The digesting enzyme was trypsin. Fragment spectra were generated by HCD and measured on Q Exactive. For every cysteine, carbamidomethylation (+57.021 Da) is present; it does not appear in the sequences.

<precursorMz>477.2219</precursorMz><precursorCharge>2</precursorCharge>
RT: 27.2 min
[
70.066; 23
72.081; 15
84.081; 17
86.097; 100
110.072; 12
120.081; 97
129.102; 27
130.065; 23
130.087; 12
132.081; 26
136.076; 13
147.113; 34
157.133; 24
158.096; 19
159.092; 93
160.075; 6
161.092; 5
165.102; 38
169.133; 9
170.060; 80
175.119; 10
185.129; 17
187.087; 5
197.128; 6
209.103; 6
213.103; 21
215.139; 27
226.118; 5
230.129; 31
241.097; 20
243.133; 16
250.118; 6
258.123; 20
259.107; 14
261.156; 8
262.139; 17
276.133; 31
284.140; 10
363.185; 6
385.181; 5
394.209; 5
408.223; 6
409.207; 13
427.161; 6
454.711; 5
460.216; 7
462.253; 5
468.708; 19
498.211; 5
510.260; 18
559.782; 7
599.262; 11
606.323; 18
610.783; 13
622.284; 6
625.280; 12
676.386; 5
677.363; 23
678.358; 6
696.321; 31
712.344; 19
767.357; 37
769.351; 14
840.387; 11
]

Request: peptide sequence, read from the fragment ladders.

A neutral mass of 952.429 Da follows from the precursor at m/z 477.2219 with charge 2+.

y series from the C-terminal end, starting value H2O + H+ (19.018):
y1 147.113: +128.095 = K
y2 262.139: +115.026 = D
y3 409.207: +147.068 = F
y4 510.260: +101.053 = T
y5 625.280: +115.020 = D
y6 696.321: +71.041 = A
y7 767.357: +71.036 = A
Delta (MH+ - last y): 186.08 = W

With a calculated mass of 952.429 Da, WAADTFDK is the matched peptide.

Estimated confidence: firm
Peak assignments: {"120.081": "immonium F", "159.092": "immonium W", "767.357": "y7", "147.113": "y1", "230.129": "a2", "696.321": "y6", "129.102": "y1-H2O", "258.123": "b2", "468.708": "precursor-NH3++", "510.260": "y4", "262.139": "y2", "84.081": "immonium K-NH3", "409.207": "y3", "625.280": "y5", "130.087": "y1-NH3"}